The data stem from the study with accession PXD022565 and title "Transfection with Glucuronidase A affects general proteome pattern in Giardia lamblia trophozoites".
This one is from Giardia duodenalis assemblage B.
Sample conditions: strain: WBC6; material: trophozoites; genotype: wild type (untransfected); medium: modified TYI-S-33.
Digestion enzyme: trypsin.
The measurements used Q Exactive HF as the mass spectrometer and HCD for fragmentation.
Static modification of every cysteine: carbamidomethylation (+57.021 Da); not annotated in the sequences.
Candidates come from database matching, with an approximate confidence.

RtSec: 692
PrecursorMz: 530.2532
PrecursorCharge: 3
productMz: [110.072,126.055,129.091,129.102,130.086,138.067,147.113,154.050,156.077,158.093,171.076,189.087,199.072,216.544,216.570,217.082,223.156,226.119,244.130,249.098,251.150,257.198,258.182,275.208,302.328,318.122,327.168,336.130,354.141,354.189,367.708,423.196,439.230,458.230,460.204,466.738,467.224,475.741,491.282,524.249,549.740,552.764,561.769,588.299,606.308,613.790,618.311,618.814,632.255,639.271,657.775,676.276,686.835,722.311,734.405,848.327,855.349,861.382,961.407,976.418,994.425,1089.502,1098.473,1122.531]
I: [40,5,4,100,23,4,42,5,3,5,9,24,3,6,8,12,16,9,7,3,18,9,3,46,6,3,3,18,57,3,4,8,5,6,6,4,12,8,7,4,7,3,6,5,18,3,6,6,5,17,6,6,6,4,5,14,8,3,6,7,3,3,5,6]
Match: SEHIGDTDKDTDKK
Reliability: 99%
Next best: none found
Modified residues: none
Chemical formula: C64H105N19O28
Theoretical neutral mass: 1587.7376 Da
Error: +0.1 ppm
Intensity explained: 82%
Bonds covered: 10 of 13
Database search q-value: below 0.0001
Measured neutral mass: 1587.738 Da
Order not fixed by the main ion series: S1-E2, T7-D8, T11-D12
Fragment ions:
| m/z | ion |
|---|---|
| 129.10 | y(1)-H2O+ |
| 354.14 | b(3)+ |
| 275.21 | y(2)+ |
| 147.11 | y(1)+ |
| 110.07 | imm. H |
| 189.09 | a(2)+ |
| 130.09 | y(1)-NH3+ |
| 251.15 | int. HI |
| 606.31 | y(5)+ |
| 336.13 | b(3)-H2O+ |
| 639.27 | b(6)+ |
| 223.16 | int. HI-CO |
| 467.22 | b(4)+ |
| 217.08 | b(2)+ |
| 257.20 | y(2)-H2O+ |
| 855.35 | b(8)+ |
| 423.20 | int. HIGD |
| 475.74 | y(8)++ |
| 244.13 | int. DK |
| 491.28 | y(4)+ |
| 549.74 | b(10)++ |
| 460.20 | int. DTDK |
| 618.81 | y(11)++ isotope |
| 657.78 | b(12)++ |
| 561.77 | y(10)++ |
| 458.23 | y(12)+++ |
| 1122.53 | y(10)+ |
| 618.31 | y(11)++ |
| 686.84 | y(12)++ |
| 1098.47 | b(10)+ |
| 734.41 | y(6)+ |
| 439.23 | a(4)+ |
| 588.30 | y(5)-H2O+ |
| 524.25 | b(5)+ |
| 367.71 | y(6)++ |
| 466.74 | y(8)-H2O++ |
| 722.31 | b(7)-H2O+ |
| 552.76 | y(10)-H2O++ |
| 258.18 | y(2)-NH3+ |
| 199.07 | b(2)-H2O+ |